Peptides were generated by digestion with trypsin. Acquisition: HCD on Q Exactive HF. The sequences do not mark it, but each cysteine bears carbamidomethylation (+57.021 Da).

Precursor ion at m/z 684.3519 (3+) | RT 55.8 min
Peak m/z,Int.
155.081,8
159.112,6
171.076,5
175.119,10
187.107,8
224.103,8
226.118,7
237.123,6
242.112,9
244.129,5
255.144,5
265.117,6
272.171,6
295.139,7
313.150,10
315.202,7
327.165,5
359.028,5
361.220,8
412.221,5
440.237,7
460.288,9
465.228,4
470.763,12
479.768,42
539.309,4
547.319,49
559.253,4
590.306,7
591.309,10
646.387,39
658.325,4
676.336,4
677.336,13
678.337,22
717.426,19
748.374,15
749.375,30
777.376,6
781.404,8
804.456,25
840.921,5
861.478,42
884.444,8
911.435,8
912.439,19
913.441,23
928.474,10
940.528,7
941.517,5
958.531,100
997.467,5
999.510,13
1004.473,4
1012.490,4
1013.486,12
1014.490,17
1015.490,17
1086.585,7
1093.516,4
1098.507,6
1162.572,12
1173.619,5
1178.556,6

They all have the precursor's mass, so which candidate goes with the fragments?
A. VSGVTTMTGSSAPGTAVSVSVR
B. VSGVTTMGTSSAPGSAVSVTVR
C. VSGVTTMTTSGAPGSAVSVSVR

C - VSGVTTMTTSGAPGSAVSVSVR. Totals of matched b and y ions: 10 for A, 4 for B and 17 for C.

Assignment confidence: 99%
Ions assigned:
175.119  y1
361.220  y3
460.288  y4
547.319  y5
646.387  y6
717.426  y7
804.456  y8
861.478  y9
958.531  y10
479.768  y10++
1086.585  y12
1173.619  y13
187.107  b2
244.129  b3
676.336  b7
777.376  b8
1093.516  b12
940.528  y10-H2O
470.763  y10-H2O++
226.118  b3-H2O
658.325  b7-H2O
1004.473  b11-H2O
159.112  a2
155.081  internal-PG
224.103  internal-PGS-H2O
242.112  internal-PGS
313.150  internal-SGAP
412.221  internal-PGSAV